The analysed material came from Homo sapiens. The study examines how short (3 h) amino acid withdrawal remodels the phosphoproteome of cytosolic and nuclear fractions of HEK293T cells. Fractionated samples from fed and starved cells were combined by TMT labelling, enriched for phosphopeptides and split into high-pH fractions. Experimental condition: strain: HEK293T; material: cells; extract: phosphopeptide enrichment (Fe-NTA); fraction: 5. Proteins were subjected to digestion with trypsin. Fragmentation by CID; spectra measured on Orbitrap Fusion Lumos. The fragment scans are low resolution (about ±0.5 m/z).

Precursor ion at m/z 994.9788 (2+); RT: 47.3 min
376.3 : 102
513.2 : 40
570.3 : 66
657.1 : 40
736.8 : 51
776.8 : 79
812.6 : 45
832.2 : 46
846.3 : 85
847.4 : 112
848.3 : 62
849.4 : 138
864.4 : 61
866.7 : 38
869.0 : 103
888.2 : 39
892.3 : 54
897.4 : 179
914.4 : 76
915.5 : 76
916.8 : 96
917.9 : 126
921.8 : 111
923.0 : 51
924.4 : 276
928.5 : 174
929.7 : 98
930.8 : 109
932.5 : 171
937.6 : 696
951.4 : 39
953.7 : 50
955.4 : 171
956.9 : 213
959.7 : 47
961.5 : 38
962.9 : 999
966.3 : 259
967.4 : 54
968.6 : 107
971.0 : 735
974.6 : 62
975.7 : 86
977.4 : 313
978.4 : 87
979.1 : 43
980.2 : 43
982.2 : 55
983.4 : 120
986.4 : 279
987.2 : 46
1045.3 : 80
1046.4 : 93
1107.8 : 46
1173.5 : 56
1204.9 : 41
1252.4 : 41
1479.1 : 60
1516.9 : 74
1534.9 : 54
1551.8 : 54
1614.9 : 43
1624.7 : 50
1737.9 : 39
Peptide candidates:
* (+229.16)-SMGTLENT(+79.97)FEGHK(+229.16) - possible, 45%
* (+229.16)-S(+79.97)MGTLENTFEGHK(+229.16) - possible, 40%
* (+229.16)-SMGT(+79.97)LENTFEGHK(+229.16) - unlikely, 15%
Localization is not certain.
Taxon: Homo sapiens
Neutral mass: 1987.943 Da
Matched peaks for the leading candidate: 376.3 (y1), 846.3 (y5), 1045.3 (b8-H3PO4), 570.3 (y3), 513.2 (y2)